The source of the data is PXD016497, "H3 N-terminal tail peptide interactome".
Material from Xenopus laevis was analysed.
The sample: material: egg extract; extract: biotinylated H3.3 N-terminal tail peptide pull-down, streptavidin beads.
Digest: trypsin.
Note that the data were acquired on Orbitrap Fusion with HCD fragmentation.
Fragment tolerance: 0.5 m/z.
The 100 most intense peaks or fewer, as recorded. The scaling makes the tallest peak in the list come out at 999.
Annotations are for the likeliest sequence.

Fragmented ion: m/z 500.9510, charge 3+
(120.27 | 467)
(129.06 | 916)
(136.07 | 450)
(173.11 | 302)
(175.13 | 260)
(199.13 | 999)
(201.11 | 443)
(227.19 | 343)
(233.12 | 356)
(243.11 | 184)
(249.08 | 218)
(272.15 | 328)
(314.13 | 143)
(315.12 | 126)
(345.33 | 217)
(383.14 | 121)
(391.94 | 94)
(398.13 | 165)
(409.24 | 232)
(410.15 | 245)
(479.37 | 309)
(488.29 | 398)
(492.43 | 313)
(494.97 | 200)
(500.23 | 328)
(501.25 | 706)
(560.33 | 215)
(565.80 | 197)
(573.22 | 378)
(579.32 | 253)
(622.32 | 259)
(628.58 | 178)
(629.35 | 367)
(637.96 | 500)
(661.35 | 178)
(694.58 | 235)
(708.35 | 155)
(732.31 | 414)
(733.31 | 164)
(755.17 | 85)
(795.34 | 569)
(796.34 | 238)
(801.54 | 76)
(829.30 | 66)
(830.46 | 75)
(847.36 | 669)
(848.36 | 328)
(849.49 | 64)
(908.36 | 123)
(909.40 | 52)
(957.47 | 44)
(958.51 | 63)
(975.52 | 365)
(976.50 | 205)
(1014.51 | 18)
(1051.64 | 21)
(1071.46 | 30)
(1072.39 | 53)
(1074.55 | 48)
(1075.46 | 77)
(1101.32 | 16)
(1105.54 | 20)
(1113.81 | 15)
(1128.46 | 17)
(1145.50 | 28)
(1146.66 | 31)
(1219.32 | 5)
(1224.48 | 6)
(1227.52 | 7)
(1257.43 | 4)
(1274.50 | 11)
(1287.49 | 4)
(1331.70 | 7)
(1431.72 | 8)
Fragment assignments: y1 = 175.13, y3 = 345.33, y3^2+ = 173.11, y5 = 560.33, y6 = 661.35, y7 = 732.31, y8 = 847.36, y9 = 975.52, y9^2+ = 488.29, y10 = 1074.55, y11 = 1145.50, y11^2+ = 573.22, y12^2+ = 637.96, y13^2+ = 694.58, b2 = 227.19, y8-17 = 830.46, y9-18 = 957.47, y9-17 = 958.51, b4-18 = 409.24, a2 = 199.13, precursor-18^3+ = 494.97, y7 13C = 733.31, y8 13C = 848.36, y9 13C = 976.50
Hits:
1. LLEAVKDATNTGIR, 99%
Calculated monoisotopic mass: 1499.8308 Da
Matched intensity: 43%
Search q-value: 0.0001
Stretches of unproven order: N10-T11, G12-I13